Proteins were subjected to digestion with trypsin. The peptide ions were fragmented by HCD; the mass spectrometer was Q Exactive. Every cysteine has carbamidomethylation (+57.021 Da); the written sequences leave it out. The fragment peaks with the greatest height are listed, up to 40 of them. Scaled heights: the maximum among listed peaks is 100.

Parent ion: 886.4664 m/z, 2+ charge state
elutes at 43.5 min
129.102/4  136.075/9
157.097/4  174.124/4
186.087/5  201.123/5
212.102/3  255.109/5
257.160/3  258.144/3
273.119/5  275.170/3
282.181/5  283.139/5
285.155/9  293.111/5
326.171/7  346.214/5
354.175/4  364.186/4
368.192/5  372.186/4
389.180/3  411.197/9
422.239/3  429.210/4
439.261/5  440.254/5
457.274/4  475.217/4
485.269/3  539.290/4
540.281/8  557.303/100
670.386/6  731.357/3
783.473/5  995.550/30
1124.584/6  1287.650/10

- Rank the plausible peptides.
  VGQSLYEPDLIPNAQK [0.99]

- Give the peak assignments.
  275.17 -> y(2); 557.30 -> y(5); 670.39 -> y(6); 783.47 -> y(7); 995.55 -> y(9); 1124.58 -> y(10); 1287.65 -> y(11); 157.10 -> b(2); 285.16 -> b(3); 372.19 -> b(4); 485.27 -> b(5); 258.14 -> y(2)-17; 540.28 -> y(5)-17; 354.18 -> b(4)-18; 129.10 -> a(2); 257.16 -> a(3); 457.27 -> a(5); 186.09 -> GQ internal; 201.12 -> SL internal; 212.10 -> PN internal; 255.11 -> GQS-18 internal; 273.12 -> GQS internal; 283.14 -> PNA internal; 293.11 -> YE internal; 326.17 -> PDL internal; 364.19 -> SLY internal; 411.20 -> PNAQ internal; 136.08 -> immonium Y

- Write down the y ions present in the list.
  y2, y5, y6, y7, y9, y10 and y11.